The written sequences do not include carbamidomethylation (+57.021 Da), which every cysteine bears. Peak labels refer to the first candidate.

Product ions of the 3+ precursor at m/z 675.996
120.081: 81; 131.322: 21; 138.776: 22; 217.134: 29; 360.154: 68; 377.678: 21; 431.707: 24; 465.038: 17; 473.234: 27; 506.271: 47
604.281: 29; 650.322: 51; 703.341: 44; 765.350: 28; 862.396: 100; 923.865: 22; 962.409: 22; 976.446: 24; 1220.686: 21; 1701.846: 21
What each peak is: 862.396 y8+, 120.081 imm. F, 360.154 b3+, 650.322 y6+, 506.271 y4+, 703.341 b6+, 604.281 b5+, 217.134 a2+, 765.350 y7+, 473.234 b4+, 976.446 y9+, 431.707 y8++
Ranking:
  PFDLMVFVTNPDGSPAYR [confident, 99%]
Chemical formula: C93H136N22O27S
Matched intensity: 77%
Taxon: Homo sapiens
Order taken from the database: P1-D3, F7-T9, G13-S14, P15-R18

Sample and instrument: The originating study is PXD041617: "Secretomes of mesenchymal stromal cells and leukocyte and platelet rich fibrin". Biological source: Homo sapiens. Sample details: material: L-PRF conditioned medium; extract: conditioned medium, 3 kDa ultrafiltration. Proteins were cut into peptides with trypsin. Tandem mass spectra were obtained on LTQ Orbitrap Elite by means of HCD fragmentation.